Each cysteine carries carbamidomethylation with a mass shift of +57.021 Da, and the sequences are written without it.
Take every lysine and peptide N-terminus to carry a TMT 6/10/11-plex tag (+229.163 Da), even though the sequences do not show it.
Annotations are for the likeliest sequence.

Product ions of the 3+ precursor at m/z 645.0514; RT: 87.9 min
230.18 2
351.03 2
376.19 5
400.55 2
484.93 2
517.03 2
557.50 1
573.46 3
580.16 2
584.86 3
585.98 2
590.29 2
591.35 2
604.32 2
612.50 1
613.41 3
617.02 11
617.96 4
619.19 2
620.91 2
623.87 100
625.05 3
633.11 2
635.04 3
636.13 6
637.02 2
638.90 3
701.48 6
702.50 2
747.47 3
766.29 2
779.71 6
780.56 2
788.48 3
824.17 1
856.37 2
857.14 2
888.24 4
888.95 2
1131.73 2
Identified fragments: 376.19 = y1 +K | 788.48 = y5 | 517.03 = b5²⁺ | 573.46 = b6²⁺ +L | 779.71 = b10²⁺ | 617.02 = y9²⁺ or b7²⁺
Top candidate: NKM(+15.99)PSLSPIDK
Conf.: 0.99
Lower-ranked matches: nothing close
Elemental formula: C77[13C]12H152N17[15N]3O24S; Calculated monoisotopic mass: 1932.1323 Da; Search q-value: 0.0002; Source protein: Unconventional myosin-Ib (MYO1B, O43795); Taxon: Homo sapiens; Neutral mass: 1932.132 Da

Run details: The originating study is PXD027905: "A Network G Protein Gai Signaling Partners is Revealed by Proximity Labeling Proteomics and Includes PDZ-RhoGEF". The specimen is from Homo sapiens. For digestion, trypsin was used. Spectra from Orbitrap Fusion, fragmentation method CID. Fragments were measured at unit resolution, so match them within 0.5 m/z.